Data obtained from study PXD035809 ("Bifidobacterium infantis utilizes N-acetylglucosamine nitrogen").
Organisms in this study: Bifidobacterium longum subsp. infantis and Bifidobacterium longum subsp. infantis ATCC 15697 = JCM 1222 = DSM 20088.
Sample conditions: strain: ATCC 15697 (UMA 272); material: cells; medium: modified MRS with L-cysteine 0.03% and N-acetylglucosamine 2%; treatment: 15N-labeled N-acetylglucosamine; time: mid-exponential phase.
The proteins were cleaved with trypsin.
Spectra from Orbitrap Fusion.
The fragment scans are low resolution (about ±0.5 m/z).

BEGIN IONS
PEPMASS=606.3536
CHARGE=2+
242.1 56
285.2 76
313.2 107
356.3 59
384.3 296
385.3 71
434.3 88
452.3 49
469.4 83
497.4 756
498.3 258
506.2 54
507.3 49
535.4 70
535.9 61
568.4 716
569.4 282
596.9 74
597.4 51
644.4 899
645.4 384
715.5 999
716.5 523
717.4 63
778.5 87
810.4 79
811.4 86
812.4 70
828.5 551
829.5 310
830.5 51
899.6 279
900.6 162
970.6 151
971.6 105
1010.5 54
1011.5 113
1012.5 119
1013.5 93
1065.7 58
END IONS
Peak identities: 242.1 b(3) | 285.2 a(4) | 313.2 b(4) | 356.3 a(5) | 384.3 b(5) | 385.3 b(5) M+1 | 434.3 y(4) | 469.4 a(6) | 497.4 b(6) | 498.3 b(6) M+1 | 535.4 y(11)++ | 568.4 b(7) | 569.4 b(7) M+1 | 597.4 precursor-H2O++ | 644.4 y(6) | 645.4 y(6) M+1 | 715.5 y(7) | 716.5 y(7) M+1 | 778.5 b(9) | 810.4 y(8)-H2O | 828.5 y(8) | 829.5 y(8) M+1 | 899.6 y(9) | 900.6 y(9) M+1 | 970.6 y(10) | 971.6 y(10) M+1 | 1065.7 b(12)
Call: AAVAALAPITADK
P(correct): 0.99
Modifications: none
Formula: C54H94N14O17
Calculated monoisotopic mass: 1210.6921 Da
Mass error: +0.4 ppm
Cleavages seen: 8 of 12
Protein match: Large ribosomal subunit protein uL4 (rplD, B7GND9)
Residues: 144-156
Organism: Bifidobacterium longum
Measured neutral mass: 1210.693 Da
Residues the ladder does not order: P8-I9, T10-D12